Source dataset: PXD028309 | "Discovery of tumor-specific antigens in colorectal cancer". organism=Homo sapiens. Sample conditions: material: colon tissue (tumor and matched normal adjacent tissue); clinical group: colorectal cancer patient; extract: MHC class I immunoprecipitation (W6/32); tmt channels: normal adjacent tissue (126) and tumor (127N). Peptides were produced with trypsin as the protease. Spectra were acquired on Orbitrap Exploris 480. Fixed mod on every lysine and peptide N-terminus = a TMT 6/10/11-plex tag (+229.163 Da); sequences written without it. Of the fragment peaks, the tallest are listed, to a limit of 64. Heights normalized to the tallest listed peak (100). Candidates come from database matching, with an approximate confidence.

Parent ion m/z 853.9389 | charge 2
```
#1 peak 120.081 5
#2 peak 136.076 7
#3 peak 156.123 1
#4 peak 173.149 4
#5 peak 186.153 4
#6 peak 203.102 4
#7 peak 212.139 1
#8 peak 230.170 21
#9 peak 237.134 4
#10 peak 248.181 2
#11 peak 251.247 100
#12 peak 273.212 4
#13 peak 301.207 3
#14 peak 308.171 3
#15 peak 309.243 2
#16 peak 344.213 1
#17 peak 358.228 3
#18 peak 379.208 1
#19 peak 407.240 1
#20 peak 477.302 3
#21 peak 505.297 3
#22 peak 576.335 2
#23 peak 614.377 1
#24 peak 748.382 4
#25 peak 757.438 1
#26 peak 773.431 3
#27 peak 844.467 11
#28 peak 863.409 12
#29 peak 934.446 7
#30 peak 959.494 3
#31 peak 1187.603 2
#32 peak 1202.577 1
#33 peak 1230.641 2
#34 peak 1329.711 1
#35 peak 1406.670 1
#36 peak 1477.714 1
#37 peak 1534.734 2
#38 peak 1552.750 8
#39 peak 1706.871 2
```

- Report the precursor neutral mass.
  Using (m/z − 1.00728) × 2, the mass is 1705.863 Da.

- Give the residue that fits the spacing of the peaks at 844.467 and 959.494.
  The difference is 115.027, which corresponds to aspartate (D), residue mass 115.027.

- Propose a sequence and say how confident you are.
  AGFAGDDAPRAVFPS [high, 99%]

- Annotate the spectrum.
  tag ion 230.170 | b7 863.409 | y8 844.467 | b8 934.446 | immonium F 120.081 | b6 748.382 | y2 203.102 | a1 273.212 | y9 959.494 | b1 301.207 | b3 505.297 | a3 477.302 | y7 773.431 | b2 358.228 | precursor 1706.871 | b4 576.335 | b10 1187.603 | y12 1202.577 | y14 1406.670

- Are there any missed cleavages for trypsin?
  1, after R10.

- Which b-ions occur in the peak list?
  b1, b2, b3, b4, b6, b7, b8 and b10.

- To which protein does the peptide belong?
  Actin, cytoplasmic 2 (ACTG1, P63261), residues 19 to 33 (other genes whose proteins hold it: 9).